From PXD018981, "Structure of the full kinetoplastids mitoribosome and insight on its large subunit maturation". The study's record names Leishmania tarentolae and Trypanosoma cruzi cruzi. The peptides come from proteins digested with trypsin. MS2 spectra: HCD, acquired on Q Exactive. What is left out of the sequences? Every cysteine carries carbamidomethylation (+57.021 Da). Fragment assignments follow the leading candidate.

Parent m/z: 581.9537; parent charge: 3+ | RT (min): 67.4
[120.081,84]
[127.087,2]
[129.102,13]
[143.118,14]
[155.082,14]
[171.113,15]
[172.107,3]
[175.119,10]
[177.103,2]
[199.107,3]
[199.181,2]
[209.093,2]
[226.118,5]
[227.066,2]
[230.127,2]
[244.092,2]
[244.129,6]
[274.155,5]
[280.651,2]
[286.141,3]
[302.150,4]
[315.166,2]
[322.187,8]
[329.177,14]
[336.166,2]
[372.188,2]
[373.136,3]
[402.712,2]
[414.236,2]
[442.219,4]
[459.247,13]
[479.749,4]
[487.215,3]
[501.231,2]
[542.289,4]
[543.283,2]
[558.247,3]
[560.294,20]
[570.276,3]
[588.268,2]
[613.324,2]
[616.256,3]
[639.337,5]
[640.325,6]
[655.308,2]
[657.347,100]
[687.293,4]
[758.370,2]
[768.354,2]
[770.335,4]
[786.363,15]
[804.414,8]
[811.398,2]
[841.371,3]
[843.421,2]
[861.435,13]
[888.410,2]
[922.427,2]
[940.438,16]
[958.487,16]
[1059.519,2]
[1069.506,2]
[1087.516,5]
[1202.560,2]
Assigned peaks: {"120.081": "immonium F", "127.087": "int PG-CO", "143.118": "a2", "155.082": "int PG", "171.113": "b2", "175.119": "y1", "199.107": "b4-NH3 2+", "230.127": "y3 2+", "244.092": "int QD", "244.129": "int DK", "280.651": "y4 2+", "286.141": "b3", "302.150": "int PGF", "315.166": "int ADK", "322.187": "y2", "329.177": "y5 2+", "336.166": "int PTH", "372.188": "int DKQ", "373.136": "int QDE", "402.712": "y6 2+", "414.236": "b4", "459.247": "y3", "479.749": "y8 2+", "487.215": "int DKQD", "501.231": "int KQDE", "542.289": "b5", "560.294": "y4", "639.337": "y5-H2O", "640.325": "y5-NH3", "657.347": "y5", "758.370": "a7", "768.354": "b7-H2O", "786.363": "b7", "804.414": "y6", "843.421": "y7-H2O", "861.435": "y7", "922.427": "b9-H2O", "940.438": "b9", "958.487": "y8", "1059.519": "a10", "1069.506": "b10-H2O", "1087.516": "b10", "1202.560": "y10"}
Possible identities:
  VADKQDEPGFPTHFR (0.99)
Mods: none | Molecular formula: C78H114N22O24 | Mass error: +0.9 ppm | Explained intensity: 87% | Backbone bonds with an ion: 12 of 14 | Source protein: Uncharacterized protein (LtaPh_3634700, A0A640KUV3) | Measured neutral mass: 1742.839 Da